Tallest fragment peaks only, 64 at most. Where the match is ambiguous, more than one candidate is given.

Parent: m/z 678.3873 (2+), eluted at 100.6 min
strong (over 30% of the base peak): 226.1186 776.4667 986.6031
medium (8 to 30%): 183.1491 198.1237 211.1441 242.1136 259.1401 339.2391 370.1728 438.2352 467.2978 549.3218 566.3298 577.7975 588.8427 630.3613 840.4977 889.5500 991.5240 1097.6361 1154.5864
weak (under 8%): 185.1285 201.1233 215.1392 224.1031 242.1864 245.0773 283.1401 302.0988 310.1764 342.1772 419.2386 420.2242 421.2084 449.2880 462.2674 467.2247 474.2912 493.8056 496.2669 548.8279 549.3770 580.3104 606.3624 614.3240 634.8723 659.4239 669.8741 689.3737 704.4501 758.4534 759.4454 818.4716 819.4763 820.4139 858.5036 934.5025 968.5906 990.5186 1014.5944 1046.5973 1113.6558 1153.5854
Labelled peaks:
mz,ion
310.1764,y2
438.2352,y3
566.3298,y4
776.4667,y6
889.5500,y7
986.6031,y8
493.8056,y8++
606.3624,y10++
634.8723,y11++
242.1136,b3
370.1728,b4
467.2247,b5
580.3104,b6
1046.5973,b10
420.2242,y3-H2O
421.2084,y3-NH3
759.4454,y6-NH3
1097.6361,y9-NH3
549.3218,y9-NH3++
224.1031,b3-H2O
342.1772,a4
669.8741,prec-NH3++
183.1491,internal PL-CO
198.1237,internal PQ-CO
211.1441,internal PL
226.1186,internal PQ
242.1864,internal LK
283.1401,internal GPQ
339.2391,internal PLK
467.2978,internal PLKQ
549.3770,internal PLPLK
630.3613,internal PLKQY
Peptide call: SGPQPLPLKQYK
Conf.: very strong, 99%
Runners-up: none
Theoretical neutral mass: 1354.7609 Da
Precursor mass error: -0.6 ppm
Explained intensity: 70%
Bonds covered: 9 of 11
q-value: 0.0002
From protein: Cytochrome b6-f complex iron-sulfur subunit (petC, Q9F722)
Location: 157-168
Organism: Chlorobaculum tepidum
Order taken from the database: P7-L8, Y11-K12

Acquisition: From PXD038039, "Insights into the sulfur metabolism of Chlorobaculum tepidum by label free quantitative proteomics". Sample organism: Chlorobaculum tepidum TLS. Experimental condition: material: whole cell lysate; time: 40 hours post incubation. Digestion: trypsin. The method of fragmentation was HCD.